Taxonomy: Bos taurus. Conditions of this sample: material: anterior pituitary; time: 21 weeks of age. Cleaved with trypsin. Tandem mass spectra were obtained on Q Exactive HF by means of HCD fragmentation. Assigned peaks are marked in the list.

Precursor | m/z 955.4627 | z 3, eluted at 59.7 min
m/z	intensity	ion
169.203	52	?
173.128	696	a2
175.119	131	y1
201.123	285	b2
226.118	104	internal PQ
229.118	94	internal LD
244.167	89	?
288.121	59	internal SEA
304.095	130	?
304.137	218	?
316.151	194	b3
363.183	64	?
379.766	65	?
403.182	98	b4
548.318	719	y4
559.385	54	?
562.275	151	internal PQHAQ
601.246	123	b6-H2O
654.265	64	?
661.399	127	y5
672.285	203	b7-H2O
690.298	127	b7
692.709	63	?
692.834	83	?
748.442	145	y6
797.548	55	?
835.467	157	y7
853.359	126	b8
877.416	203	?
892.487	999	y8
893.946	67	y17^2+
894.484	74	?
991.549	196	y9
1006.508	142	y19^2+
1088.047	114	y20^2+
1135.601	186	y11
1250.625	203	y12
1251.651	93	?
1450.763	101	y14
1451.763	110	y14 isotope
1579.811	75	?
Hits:
1) SLDSSEAYPQHAQSLDGSVGSSIPLYR (firm, 99%)
Chemical formula: C123H190N34O45
Precursor mass error: +1.3 ppm
Bonds covered: 16 of 26
Order not fixed by the main ion series: S1-L2, S5-A7, P9-Q10, H11-Q13, S14-L15, G17-S18, P24-Y26